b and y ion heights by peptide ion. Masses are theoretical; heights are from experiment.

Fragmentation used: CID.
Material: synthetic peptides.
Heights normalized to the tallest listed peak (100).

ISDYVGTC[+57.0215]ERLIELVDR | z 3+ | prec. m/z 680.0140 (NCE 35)
201.12 2 b2
316.15 4 b3
389.21 4 y3
479.21 4 b4
502.30 12 y4
507.31 2 y8 2+
571.83 3 y9 2+
578.28 16 b5
591.27 5 b10 2+
631.34 12 y5
635.30 4 b6
647.81 9 b11 2+
651.85 20 y10 2+
702.37 10 y11 2+
704.35 5 b12 2+
730.88 100 y12 2+
744.43 4 y6
768.87 5 b13 2+
780.41 42 y13 2+
825.41 3 b14 2+
857.51 2 y7
861.95 19 y14 2+
874.95 2 b15 2+
919.46 65 y15 2+
932.46 1 b16 2+
962.98 37 y16 2+

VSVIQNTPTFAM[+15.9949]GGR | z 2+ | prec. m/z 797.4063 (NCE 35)
286.18 3 b3
289.16 4 y3
399.26 7 b4
426.71 1 y8 2+
436.20 7 y4
507.23 16 y5
527.32 8 b5
598.28 7 y11 2+
641.36 8 b6
654.30 19 y6
704.36 6 y13 2+
742.41 17 b7
747.87 2 y14 2+
755.35 2 y7
852.40 100 y8
940.51 3 b9
953.45 33 y9
1067.49 37 y10
1087.58 6 b10
1158.62 3 b11
1195.55 27 y11
1305.65 5 b12
1308.64 4 y12
1419.69 2 b14

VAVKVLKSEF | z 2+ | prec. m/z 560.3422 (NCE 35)
166.09 2 y1
171.11 10 b2
270.18 10 b3
295.13 2 y2
312.17 1 y5 2+
369.77 3 b7 2+
382.16 7 y3
398.28 15 b4
413.28 5 b8 2+
425.76 20 y7 2+
475.29 58 y8 2+
477.80 47 b9 2+
497.34 38 b5
510.26 100 y4
610.43 55 b6
623.34 47 y5
722.41 75 y6
738.52 28 b7
825.56 8 b8
850.50 48 y7
949.57 18 y8
954.60 6 b9
1020.61 8 y9

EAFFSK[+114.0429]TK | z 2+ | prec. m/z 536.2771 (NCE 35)
201.09 13 b2
248.16 17 y2
348.16 18 b3
362.70 9 y5 2+
436.24 58 y6 2+
471.76 14 y7 2+
490.30 28 y3
495.22 9 b4
577.33 100 y4
582.26 3 b5
724.40 73 y5
824.39 5 b6
871.47 38 y6
925.44 6 b7
942.50 1 y7

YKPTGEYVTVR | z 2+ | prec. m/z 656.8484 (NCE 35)
292.17 17 b2
511.27 24 y9 2+
575.32 3 y10 2+
637.37 2 y5
823.43 4 y7
924.48 2 y8
1021.53 100 y9

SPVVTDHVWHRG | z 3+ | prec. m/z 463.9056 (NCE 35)
185.09 7 b2
284.16 8 b3
327.68 7 y5 2+
369.20 11 y3
383.23 5 b4
396.21 15 y6 2+
418.22 5 b8 2+
453.72 5 y7 2+
504.24 48 y8 2+
511.26 1 b9 2+
553.78 75 y9 2+
555.28 23 y4
599.30 2 b6
603.31 100 y10 2+
651.84 4 y11 2+
654.35 3 y5
736.36 4 b7

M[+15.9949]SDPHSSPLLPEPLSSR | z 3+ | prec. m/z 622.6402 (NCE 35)
280.16 3 y5 2+
349.18 1 y3
350.10 1 b3
393.21 100 y7 2+
449.75 8 y8 2+
462.27 1 y4
484.71 8 b9 2+
541.25 80 b10 2+
554.82 3 y10 2+
559.32 30 y5
584.21 2 b5
589.78 12 b11 2+
598.34 1 y11 2+
654.30 10 b12 2+
688.36 3 y6
758.28 4 b7
759.37 3 b14 2+
785.42 69 y7
898.50 1 y8
968.41 12 b9
1081.50 38 b10

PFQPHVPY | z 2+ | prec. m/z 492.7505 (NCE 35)
182.08 10 y1
245.13 8 b2
279.13 100 y2
304.15 2 b5 2+
353.69 3 b6 2+
373.19 18 b3
378.20 10 y3
402.21 12 b7 2+
444.22 1 y7 2+
470.24 5 b4
515.26 2 y4
607.30 9 b5
612.31 19 y5
706.37 100 b6
740.37 13 y6
803.42 7 b7
887.44 2 y7

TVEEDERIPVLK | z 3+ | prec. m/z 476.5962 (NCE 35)
201.12 6 b2
427.78 16 y7 2+
459.21 2 b4
549.81 2 y9 2+
574.24 3 b5
614.33 100 y10 2+
663.87 2 y11 2+

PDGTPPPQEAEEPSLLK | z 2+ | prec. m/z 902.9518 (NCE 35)
371.16 4 b4
468.21 1 b5
557.37 6 y5
620.82 6 y11 2+
669.35 8 y12 2+
686.41 3 y6
717.88 100 y13 2+
768.40 1 y14 2+
815.45 3 y7
886.49 6 y8
1015.53 3 y9
1119.50 2 b11
1240.64 6 y11
1248.54 4 b12
1337.69 10 y12
1434.75 25 y13
1658.79 1 b16

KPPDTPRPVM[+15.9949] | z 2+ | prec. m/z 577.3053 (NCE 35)
226.15 3 b2
438.23 6 b4
464.73 4 y8 2+
494.78 4 b9 2+
513.26 100 y9 2+
539.28 2 b5
615.33 3 y5
716.38 8 y6
831.40 3 y7
928.46 16 y8
988.56 2 b9
1025.51 2 y9

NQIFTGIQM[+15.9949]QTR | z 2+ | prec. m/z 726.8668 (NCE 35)
243.11 20 b2
276.17 5 y2
356.19 43 b3
404.23 7 y3
503.26 18 b4
549.27 2 y9 2+
551.26 24 y4
604.31 18 b5
605.82 9 y10 2+
661.33 6 b6
669.85 4 y11 2+
679.32 54 y5
774.41 21 b7
792.40 12 y6
849.42 62 y7
902.47 9 b8
950.47 68 y8
1049.51 7 b9
1097.54 100 y9
1177.57 7 b10
1210.62 41 y10
1278.61 8 b11